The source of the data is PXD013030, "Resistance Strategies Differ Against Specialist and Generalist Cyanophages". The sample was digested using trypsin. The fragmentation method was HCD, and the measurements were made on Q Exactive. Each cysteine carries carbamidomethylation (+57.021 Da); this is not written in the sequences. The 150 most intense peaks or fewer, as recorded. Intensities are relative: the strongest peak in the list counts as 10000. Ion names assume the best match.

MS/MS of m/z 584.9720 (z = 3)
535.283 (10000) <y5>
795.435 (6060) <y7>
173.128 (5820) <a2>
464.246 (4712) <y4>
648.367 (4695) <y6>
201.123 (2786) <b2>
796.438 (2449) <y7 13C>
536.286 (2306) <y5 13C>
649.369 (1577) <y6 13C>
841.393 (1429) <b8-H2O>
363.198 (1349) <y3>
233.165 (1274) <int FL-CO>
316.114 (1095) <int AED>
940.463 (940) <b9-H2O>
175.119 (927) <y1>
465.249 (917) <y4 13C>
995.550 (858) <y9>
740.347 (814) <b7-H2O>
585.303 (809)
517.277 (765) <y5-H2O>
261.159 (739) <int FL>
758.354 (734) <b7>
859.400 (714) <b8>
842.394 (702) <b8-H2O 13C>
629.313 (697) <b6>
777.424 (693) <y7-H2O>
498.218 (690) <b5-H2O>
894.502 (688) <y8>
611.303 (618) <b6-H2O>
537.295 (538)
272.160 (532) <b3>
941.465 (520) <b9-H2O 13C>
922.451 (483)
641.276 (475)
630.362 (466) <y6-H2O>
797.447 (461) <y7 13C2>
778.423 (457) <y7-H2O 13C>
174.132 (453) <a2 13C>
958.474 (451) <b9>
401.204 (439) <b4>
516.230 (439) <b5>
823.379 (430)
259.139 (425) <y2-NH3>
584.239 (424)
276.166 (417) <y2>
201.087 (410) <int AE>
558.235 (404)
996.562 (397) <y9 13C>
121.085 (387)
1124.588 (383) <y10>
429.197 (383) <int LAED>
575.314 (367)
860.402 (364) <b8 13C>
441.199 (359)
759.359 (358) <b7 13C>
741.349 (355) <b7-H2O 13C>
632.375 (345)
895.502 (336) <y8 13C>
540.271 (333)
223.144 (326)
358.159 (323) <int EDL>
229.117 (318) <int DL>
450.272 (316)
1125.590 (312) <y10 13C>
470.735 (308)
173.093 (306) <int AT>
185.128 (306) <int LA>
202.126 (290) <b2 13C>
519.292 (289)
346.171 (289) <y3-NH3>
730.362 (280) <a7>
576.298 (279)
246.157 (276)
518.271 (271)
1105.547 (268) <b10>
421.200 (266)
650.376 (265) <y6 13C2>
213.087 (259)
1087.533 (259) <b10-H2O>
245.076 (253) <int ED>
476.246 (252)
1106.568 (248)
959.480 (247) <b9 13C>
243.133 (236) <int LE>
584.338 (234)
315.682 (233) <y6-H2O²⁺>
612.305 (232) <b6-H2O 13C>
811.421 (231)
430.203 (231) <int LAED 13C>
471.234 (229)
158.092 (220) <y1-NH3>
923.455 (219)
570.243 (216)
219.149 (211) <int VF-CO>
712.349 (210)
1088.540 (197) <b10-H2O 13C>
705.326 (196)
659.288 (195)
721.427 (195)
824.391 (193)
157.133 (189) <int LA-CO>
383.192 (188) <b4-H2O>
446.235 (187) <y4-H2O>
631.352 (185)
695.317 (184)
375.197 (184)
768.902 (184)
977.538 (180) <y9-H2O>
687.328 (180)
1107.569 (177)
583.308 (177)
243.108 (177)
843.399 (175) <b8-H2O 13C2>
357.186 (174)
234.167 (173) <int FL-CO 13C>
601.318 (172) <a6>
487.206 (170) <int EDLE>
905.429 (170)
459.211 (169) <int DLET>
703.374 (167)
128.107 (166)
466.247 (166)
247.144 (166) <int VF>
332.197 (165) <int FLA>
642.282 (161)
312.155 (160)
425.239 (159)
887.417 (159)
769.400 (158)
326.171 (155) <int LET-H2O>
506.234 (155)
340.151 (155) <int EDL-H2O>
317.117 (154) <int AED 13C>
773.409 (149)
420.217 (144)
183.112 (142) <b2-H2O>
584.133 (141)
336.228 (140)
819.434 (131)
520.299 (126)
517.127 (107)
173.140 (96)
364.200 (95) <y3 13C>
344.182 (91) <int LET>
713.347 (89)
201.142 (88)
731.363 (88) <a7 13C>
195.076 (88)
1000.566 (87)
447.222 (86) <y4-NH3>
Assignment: SLAEDLETVFLATSTR - near certain
Molecular formula: C76H125N19O28; Calculated mass: 1751.8941 Da; Error: +0.0 ppm; Backbone bonds with an ion: 14 of 15; Measured neutral mass: 1751.894 Da; Residues the ladder does not order: S1-L2